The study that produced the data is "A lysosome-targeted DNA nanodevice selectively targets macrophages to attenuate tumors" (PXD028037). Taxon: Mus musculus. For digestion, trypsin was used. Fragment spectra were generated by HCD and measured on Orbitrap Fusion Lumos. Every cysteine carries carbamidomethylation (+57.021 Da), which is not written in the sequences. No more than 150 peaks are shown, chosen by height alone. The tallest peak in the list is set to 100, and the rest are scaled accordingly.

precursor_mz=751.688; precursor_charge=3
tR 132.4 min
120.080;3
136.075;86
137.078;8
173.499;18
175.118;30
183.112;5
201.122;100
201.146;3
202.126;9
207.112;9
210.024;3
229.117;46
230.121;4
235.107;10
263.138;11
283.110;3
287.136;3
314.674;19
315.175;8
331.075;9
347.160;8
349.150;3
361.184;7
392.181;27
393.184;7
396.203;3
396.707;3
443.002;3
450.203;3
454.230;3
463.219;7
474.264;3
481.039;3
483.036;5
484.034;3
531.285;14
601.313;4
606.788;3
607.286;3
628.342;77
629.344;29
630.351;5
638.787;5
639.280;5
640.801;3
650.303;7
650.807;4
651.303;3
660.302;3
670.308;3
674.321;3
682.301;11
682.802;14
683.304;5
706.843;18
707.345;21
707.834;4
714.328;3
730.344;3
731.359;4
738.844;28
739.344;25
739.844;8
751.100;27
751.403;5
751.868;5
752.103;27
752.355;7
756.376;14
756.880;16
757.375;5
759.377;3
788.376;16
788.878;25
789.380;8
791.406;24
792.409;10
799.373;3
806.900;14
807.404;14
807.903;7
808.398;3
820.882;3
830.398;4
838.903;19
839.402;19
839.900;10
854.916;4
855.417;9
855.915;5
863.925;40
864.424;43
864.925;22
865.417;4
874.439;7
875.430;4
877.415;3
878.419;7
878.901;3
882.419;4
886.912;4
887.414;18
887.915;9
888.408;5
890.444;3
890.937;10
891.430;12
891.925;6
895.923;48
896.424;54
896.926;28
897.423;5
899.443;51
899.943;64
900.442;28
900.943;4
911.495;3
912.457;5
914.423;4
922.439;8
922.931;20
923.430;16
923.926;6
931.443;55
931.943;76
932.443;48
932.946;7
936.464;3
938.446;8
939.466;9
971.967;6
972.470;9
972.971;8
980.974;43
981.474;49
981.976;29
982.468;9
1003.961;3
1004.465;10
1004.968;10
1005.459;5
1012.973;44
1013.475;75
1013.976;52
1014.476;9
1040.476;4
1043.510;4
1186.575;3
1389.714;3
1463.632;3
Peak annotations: -
Suggested sequence: none found